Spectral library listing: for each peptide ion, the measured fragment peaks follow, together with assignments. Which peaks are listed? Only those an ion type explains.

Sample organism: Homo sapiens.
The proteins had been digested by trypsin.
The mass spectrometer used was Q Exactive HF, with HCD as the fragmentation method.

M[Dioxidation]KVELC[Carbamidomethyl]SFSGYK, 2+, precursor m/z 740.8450
102.056 5 <immonium E>
120.081 11 <immonium F>
129.103 100 <y1-H2O>
130.087 12 <y1-NH3>
136.076 25 <immonium Y>
147.113 21 <y1>
201.124 6 <int VE-CO>
229.119 5 <int VE>
275.106 5 <b2-NH3>
292.133 68 <b2>
310.178 6 <y2>
363.206 5 <a3>
367.199 8 <y3>
373.190 12 <b3-H2O>
391.202 40 <b3>
403.165 4 <int ELC[Carbamidomethyl]>
454.233 13 <y4>
520.246 9 <b4>
601.298 7 <y5>
633.325 6 <b5>
659.329 7 <y11++>
688.334 17 <y6>
731.842 10 <precursor-H2O++>
732.331 9 <precursor-NH3++>
793.360 4 <b6>
848.362 29 <y7>
961.446 33 <y8>
1072.486 6 <y9-H2O>
1090.489 64 <y9>
1171.530 6 <b10>
1189.558 56 <y10>
Match confidence: high, 90%

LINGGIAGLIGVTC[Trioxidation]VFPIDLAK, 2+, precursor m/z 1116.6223
199.180 3 <a2>
218.150 5 <y2>
227.175 2 <b2>
228.135 2 <int IN>
229.094 3 <int NGG>
326.173 7 <int PID>
331.235 5 <y3>
341.219 2 <b3>
342.177 6 <int INGG>
355.235 2 <int IAGL>
438.235 4 <b5-NH3>
439.255 5 <int PIDL>
446.262 15 <y4>
455.264 5 <b5>
473.238 3 <int FPID>
510.293 6 <int PIDLA>
559.345 2 <y5>
638.389 4 <y6-H2O>
656.398 100 <y6>
679.379 10 <b8-NH3>
696.405 7 <b8>
781.499 4 <a9>
785.459 4 <y7-H2O>
792.466 7 <b9-NH3>
803.467 64 <y7>
809.488 8 <b9>
902.533 7 <y8>
905.554 3 <b10-NH3>
922.574 4 <b10>
1053.532 2 <y9>
1078.670 2 <b12>
1179.719 2 <b13>
1310.659 3 <y12>
1423.762 3 <y13>
Match confidence: high, 85%

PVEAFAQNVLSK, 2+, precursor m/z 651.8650
101.071 13 <immonium Q>
102.055 8 <immonium E>
120.081 31 <immonium F>
129.102 50 <y1-H2O>
130.087 13 <y1-NH3>
147.113 27 <y1>
169.134 100 <a2>
173.129 9 <int LS-CO>
197.129 50 <b2>
201.124 13 <int LS>
234.145 13 <y2>
326.172 27 <b3>
347.230 9 <y3>
397.209 17 <b4>
560.337 6 <y5>
688.403 9 <y6>
759.439 19 <y7>
906.508 20 <y8>
977.543 19 <y9>
1106.585 34 <y10>
1205.650 8 <y11>
Match confidence: high, 90%

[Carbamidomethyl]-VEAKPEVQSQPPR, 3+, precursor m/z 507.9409
129.102 100 <a1>
158.093 7 <y1-NH3>
175.119 26 <y1>
258.145 9 <a2>
272.172 9 <y2>
357.175 6 <b3>
369.226 27 <y3>
519.271 11 <y9++>
583.327 7 <y10++>
584.316 19 <y5>
674.350 5 <b12++>
683.360 6 <y12++>
712.371 11 <y6>
811.439 6 <y7>
1037.537 26 <y9>
Match confidence: high, 85%